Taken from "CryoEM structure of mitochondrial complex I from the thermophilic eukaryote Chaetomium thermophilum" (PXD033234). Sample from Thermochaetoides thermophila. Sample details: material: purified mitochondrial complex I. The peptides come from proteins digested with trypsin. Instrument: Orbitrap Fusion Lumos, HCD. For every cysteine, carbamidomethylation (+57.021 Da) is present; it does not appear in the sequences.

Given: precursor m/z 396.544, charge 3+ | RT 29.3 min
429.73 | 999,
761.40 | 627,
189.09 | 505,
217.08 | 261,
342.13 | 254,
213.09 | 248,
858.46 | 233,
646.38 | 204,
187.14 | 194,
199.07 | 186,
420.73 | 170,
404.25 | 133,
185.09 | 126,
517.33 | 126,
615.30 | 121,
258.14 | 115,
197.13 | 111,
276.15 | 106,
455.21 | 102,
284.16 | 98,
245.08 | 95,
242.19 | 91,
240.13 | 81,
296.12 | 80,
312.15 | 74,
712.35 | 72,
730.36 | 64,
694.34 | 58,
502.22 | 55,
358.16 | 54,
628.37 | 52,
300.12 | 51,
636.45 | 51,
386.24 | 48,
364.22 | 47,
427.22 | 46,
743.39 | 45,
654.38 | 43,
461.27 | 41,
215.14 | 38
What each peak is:
mz,ion
276.15,y2
404.25,y3
517.33,y4
646.38,y5
761.40,y6
858.46,y7
429.73,y7++
217.08,b2
427.22,b4
258.14,y2-H2O
386.24,y3-H2O
628.37,y5-H2O
743.39,y6-H2O
420.73,y7-H2O++
199.07,b2-H2O
312.15,b3-H2O
189.09,a2
185.09,PD-CO internal
187.14,TL-CO internal
197.13,TL-H2O internal
213.09,PD internal
215.14,TL internal
242.19,LK internal
245.08,DE internal
342.13,PDE internal
358.16,DEL internal
455.21,LPDE internal
712.35,PDELKE internal
Assignment: DTLPDELKEK
Certainty: firm, 99%
Alternatives: none
Modified residues: none
Theoretical neutral mass: 1186.6081 Da
Bond coverage: 7 of 9
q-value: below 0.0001
Measured neutral mass: 1186.610 Da
Order not shown by the fragments: D1-T2, E9-K10